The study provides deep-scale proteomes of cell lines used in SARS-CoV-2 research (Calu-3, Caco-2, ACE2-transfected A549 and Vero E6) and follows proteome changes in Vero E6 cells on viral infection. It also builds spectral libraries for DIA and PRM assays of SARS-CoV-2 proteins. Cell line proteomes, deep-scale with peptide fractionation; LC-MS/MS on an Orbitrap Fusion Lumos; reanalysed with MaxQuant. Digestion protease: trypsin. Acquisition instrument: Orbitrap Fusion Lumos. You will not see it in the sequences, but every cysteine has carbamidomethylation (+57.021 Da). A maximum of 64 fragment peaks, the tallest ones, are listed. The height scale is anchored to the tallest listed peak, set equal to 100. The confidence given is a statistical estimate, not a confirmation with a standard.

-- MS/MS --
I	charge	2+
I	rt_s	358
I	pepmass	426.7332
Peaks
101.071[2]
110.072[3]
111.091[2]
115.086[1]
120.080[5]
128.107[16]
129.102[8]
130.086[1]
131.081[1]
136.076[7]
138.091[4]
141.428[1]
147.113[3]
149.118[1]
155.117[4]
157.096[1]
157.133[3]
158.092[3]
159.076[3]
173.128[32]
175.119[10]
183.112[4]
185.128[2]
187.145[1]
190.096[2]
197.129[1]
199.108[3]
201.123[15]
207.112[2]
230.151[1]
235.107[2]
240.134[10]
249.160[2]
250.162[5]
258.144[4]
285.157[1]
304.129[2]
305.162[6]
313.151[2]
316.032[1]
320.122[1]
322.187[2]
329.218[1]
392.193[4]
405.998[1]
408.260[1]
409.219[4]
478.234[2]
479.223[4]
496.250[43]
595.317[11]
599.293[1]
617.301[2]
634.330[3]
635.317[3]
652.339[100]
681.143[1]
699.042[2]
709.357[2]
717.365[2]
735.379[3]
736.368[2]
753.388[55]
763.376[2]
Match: VTGVSSFR
Estimated confidence: 99%
Mods: none
Elemental formula: C37H61N11O12
Monoisotopic mass: 851.4501 Da
Bond coverage: 7 of 7
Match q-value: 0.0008
Peak identities:
ion	m/z
F immonium	120.080
internal GV-CO	129.102
internal TG-CO	131.081
internal GV	157.096
y1-NH3	158.092
internal TG	159.076
a2	173.128
y1	175.119
b2-H2O	183.112
b2	201.123
internal SF-CO	207.112
a3	230.151
internal SF	235.107
b3-H2O	240.134
b3	258.144
y2-NH3	305.162
y2	322.187
y3-NH3	392.193
y3	409.219
y4-NH3	479.223
y4	496.250
y5	595.317
y6-H2O	634.330
y6-NH3	635.317
y6	652.339
y7-H2O	735.379
y7-NH3	736.368
y7	753.388